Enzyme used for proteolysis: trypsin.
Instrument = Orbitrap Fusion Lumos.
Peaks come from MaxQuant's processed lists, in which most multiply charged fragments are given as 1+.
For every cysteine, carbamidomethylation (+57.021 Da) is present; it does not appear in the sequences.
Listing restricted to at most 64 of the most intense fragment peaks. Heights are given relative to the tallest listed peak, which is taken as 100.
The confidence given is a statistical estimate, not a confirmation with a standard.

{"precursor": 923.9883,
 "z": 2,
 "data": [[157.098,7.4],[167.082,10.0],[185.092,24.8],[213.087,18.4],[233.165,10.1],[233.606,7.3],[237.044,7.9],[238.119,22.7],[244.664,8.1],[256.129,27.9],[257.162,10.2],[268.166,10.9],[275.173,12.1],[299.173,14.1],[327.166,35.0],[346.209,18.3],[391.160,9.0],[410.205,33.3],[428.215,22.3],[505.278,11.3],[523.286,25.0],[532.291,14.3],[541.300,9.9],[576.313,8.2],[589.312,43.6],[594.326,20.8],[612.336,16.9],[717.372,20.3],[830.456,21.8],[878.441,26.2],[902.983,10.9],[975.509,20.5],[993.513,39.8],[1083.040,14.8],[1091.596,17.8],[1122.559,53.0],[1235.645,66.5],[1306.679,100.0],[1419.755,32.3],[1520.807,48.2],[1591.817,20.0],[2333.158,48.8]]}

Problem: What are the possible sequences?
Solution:
1. PSAATLALEYLQGWAQK: almost certain, 99%

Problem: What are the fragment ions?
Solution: y11 at 1306.679, y10 at 1235.645, y9 at 1122.559, y13 at 1520.807, y5 at 589.312, y8 at 993.513, b4 at 327.166, b5-H2O at 410.205, y12 at 1419.755, b3 at 256.129, b6-H2O at 523.286, b2 at 185.092, b3-H2O at 238.119, b5 at 428.215, y7 at 830.456, b7-H2O at 594.326, y6 at 717.372, y3 at 346.209, b7 at 612.336, y4 at 532.291, a4 at 299.173, y2 at 275.173, y2-H2O at 257.162, b2-H2O at 167.082, b6 at 541.300, a2 at 157.098